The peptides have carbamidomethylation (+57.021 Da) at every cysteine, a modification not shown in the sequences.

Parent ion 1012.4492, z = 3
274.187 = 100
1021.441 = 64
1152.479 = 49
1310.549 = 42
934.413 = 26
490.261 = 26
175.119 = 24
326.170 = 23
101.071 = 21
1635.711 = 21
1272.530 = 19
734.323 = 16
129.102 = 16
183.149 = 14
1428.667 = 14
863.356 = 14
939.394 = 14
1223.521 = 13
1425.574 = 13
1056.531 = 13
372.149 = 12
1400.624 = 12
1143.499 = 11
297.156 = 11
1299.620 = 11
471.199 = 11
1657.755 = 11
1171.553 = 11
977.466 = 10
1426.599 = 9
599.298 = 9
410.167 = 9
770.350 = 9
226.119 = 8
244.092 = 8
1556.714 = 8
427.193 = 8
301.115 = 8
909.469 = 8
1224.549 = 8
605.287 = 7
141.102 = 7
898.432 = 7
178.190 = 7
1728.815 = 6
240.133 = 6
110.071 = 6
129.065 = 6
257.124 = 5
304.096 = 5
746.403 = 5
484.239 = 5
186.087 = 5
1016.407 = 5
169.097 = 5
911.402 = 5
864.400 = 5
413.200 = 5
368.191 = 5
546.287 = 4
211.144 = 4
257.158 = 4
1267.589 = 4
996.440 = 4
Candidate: AGQDMGLEHGFEKPLDSAMSAEEDTDVR
Reliability: 0.99
Modifications: none | Chemical formula: C125H195N35O49S2 | Monoisotopic mass: 3034.3284 Da | Precursor mass error: -0.9 ppm | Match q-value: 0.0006 | Measured neutral mass: 3034.326 Da
What each peak is:
a2 101.071
imm. H 110.071
b2 129.065
y1 175.119
internal-PL-CO 183.149
internal-GQ 186.087
internal-PL 211.144
internal-QD 244.092
b3 257.124
y2-NH3 257.158
y2 274.187
internal-GQD 301.115
internal-DMG 304.096
internal-PLD 326.170
b4 372.149
internal-PLDS 413.200
internal-EHGF 471.199
internal-PLDSA 484.239
y4 490.261
y5 605.287
y6 734.323
a9 911.402
y8 934.413
b9 939.394
y9 1021.441
b11 1143.499
y10 1152.479
y11 1223.521
b12 1272.530
y12 1310.549
b13 1400.624
y13 1425.574
y15 1635.711

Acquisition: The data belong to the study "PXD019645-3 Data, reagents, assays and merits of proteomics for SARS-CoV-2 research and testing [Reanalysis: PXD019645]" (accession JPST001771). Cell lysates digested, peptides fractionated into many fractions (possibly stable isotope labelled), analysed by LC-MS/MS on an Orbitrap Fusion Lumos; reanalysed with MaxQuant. Digestion: trypsin. What were the spectra measured on? Orbitrap Fusion Lumos.